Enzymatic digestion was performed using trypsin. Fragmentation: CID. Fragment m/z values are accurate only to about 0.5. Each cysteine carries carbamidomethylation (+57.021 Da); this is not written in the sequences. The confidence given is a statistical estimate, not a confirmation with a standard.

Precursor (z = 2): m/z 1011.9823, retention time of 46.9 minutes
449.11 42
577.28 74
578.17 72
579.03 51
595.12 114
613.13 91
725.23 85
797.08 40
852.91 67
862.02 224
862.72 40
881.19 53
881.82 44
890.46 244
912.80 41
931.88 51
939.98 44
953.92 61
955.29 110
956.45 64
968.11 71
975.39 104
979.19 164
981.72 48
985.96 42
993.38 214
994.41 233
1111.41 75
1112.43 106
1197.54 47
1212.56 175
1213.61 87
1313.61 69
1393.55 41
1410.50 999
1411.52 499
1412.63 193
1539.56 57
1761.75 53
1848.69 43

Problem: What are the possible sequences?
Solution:
1) SGVGPSQPTTVGTECGFVSR: 0.99

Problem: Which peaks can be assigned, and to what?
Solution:
b7-H2O	595.12
b7	613.13
y6	725.23
y16-H2O++	852.91
y16++	862.02
y17++	890.46
y18++	939.98
y8	955.29
y8 13C	956.45
b11-H2O	993.38
b11-NH3 or y9-H2O	994.41
y10	1111.41
y11	1212.56
y11 13C	1213.61
y12	1313.61
y13-NH3	1393.55
y13	1410.50
y13 13C	1411.52
b19	1848.69

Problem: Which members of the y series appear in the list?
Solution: y6, y8, y10, y11, y12, y13, y16, y17 and y18.

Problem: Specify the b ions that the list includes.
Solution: b7 and b19.